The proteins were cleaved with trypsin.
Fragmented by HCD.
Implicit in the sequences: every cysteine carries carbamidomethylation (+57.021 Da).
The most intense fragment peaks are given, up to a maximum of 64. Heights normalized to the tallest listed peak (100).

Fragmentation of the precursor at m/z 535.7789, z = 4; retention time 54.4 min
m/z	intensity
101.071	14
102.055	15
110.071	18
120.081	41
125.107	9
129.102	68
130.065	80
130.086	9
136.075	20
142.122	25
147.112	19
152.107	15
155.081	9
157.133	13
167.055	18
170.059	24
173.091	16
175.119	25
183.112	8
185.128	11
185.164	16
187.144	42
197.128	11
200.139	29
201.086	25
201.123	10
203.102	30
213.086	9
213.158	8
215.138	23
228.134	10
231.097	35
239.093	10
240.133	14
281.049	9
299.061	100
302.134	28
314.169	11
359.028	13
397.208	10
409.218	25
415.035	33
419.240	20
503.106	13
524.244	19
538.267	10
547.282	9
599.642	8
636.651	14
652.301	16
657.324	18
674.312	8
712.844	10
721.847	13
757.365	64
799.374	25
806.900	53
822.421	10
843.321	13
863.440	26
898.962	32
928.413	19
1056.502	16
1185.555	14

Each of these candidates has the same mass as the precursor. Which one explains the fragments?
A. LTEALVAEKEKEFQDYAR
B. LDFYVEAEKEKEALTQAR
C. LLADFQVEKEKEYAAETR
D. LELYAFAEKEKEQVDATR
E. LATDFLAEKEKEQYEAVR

Best fit: A
The b and y ion matches total 17 for A, 1 for B, 2 for C, 2 for D and 2 for E.

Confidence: 0.99
Peaks accounted for:
ion	m/z
y1	175.119
y3	409.218
y4	524.244
y5	652.301
y6	799.374
y7	928.413
y8	1056.502
y9	1185.555
y10++	657.324
y11++	721.847
y12++	757.365
y13++	806.900
y13+++	538.267
y14++	863.440
y15++	898.962
y15+++	599.642
b2	215.138
y11-H2O++	712.844
b2-H2O	197.128
b4-H2O	397.208
a2	187.144
TEA internal	302.134
EAL internal	314.169
imm Q	101.071
imm E	102.055
imm F	120.081
imm Y	136.075